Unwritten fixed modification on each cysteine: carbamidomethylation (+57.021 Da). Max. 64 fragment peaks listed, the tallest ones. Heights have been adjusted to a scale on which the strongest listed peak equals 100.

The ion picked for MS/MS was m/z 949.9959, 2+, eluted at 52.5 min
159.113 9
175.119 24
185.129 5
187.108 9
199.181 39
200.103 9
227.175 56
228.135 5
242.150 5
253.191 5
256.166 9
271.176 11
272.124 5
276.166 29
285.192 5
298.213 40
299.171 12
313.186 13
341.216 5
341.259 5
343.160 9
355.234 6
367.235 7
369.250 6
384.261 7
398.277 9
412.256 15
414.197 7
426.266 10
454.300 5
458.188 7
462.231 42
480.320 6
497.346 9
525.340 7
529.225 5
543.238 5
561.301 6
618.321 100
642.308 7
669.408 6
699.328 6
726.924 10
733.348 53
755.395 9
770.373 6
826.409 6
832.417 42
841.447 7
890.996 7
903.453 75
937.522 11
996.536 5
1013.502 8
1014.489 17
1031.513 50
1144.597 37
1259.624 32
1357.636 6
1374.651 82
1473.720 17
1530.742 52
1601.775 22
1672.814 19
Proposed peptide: LLAAGVDDLQAVDGVGETR
Confidence: very high, 99%
Modifications: none
Monoisotopic mass: 1897.9745 Da
Intensity explained: 84%
Cleavages seen: 16 of 18
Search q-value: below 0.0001
Observed mass: 1897.977 Da
Peak identities: y1 175.119; int(LA) 185.129; a2 199.181; int(QA) 200.103; b2 227.175; int(AGV) 228.135; int(LQ) 242.150; int(LAA) 256.166; int(GVD) 272.124; y2 276.166; b3 298.213; int(QAV) 299.171; int(LQA) 313.186; int(AGVD) 343.160; b4 369.250; int(LQAV) 412.256; int(QAVD) 414.197; y4 462.231; a6 497.346; b6 525.340; y5 561.301; y6 618.321; y7 733.348; b8 755.395; y8 832.417; y9 903.453; b10 996.536; y10-H2O 1013.502; y10-NH3 1014.489; y10 1031.513; y11 1144.597; y12 1259.624; y13-NH3 1357.636; y13 1374.651; y14 1473.720; y15 1530.742; y16 1601.775; y17 1672.814

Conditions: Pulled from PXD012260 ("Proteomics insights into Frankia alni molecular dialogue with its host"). Source organism: Frankia alni ACN14a. The sample: strain: ACN14a. Cleavage enzyme: trypsin. Instrument for these spectra: Q Exactive.